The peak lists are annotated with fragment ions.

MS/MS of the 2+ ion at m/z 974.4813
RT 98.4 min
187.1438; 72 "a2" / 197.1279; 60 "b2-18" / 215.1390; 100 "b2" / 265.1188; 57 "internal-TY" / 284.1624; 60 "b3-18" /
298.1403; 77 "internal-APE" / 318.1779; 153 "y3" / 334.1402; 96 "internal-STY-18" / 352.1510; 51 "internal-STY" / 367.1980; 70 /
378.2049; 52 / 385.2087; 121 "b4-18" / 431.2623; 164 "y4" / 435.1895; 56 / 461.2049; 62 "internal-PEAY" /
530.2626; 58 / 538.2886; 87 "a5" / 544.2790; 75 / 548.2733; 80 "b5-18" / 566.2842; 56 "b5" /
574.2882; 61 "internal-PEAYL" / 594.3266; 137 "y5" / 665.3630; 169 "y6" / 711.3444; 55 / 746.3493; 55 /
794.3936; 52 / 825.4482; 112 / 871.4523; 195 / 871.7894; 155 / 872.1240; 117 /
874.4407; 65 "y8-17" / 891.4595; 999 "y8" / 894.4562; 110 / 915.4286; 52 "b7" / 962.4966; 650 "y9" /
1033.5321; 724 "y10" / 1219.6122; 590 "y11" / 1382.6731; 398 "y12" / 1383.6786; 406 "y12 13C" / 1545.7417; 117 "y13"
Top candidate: LTSTYYWAAPEAYLGNK
Estimated probability: 0.99
Modifications: none
Chemical formula: C92H130N20O27
Calculated monoisotopic mass: 1946.9414 Da
Bond coverage: 11 of 16
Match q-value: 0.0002
Source protein: Laminin subunit alpha-1 (Lama1, P19137)
Organism: Mus musculus
Neutral mass: 1946.948 Da

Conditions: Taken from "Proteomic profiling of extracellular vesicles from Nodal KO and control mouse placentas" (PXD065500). Source organism: Mus musculus. Experimental condition: material: placental extracellular vesicles; time: embryonic day 10.5; extract: size exclusion chromatography EVs, gel band. Enzyme used for proteolysis: trypsin. Data acquired on Orbitrap Fusion.